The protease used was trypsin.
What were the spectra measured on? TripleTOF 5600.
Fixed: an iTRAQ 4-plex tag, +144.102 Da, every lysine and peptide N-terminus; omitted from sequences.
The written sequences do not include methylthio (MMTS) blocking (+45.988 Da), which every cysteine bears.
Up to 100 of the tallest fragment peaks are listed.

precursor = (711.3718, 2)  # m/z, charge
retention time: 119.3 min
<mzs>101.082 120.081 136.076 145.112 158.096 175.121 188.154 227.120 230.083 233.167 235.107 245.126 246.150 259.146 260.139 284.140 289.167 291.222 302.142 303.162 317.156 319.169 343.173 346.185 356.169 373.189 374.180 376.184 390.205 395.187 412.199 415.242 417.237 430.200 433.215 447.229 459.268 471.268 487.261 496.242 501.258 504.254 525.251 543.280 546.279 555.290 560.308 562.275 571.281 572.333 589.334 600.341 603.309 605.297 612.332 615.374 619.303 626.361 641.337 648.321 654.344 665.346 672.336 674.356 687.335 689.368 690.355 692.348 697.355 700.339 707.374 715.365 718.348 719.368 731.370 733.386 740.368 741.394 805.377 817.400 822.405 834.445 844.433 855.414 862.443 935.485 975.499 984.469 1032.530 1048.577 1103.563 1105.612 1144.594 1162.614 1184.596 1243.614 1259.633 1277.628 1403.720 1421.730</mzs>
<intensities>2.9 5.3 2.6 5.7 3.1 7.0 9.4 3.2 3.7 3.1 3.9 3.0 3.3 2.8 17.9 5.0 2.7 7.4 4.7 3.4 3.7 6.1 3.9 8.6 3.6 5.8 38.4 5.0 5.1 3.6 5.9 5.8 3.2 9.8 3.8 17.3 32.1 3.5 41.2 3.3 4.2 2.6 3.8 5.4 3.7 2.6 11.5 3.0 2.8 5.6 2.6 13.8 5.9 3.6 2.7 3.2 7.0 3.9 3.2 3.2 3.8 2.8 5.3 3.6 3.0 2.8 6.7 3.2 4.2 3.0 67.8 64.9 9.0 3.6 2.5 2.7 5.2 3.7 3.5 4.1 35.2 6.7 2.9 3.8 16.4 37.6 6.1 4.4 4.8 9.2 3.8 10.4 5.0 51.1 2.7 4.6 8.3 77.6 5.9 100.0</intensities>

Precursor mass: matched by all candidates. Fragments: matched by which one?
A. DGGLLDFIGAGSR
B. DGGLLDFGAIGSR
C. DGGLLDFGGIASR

Candidate A. Ion matches (b and y): 19 for A, 16 for B and 15 for C.

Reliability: firm, 99%
Peak assignments: 175.121 y1 | 319.169 y3 | 390.205 y4 | 447.229 y5 | 560.308 y6 | 707.374 y7 | 822.405 y8 | 935.485 y9 | 1048.577 y10 | 1105.612 y11 | 1162.614 y12 | 260.139 b1 | 317.156 b2 | 374.180 b3 | 487.261 b4 | 600.341 b5 | 715.365 b6 | 862.443 b7 | 1032.530 b9 | 1103.563 b10 | 245.126 y2-NH3 | 302.142 y3-NH3 | 373.189 y4-NH3 | 430.200 y5-NH3 | 543.280 y6-NH3 | 689.368 y7-H2O | 690.355 y7-NH3 | 805.377 y8-NH3 | 1144.594 y12-H2O | 356.169 b3-H2O | 697.355 b6-H2O | 844.433 b7-H2O | 289.167 a2 | 346.185 a3 | 459.268 a4 | 834.445 a7 | 376.184 int LDF | 120.081 F immonium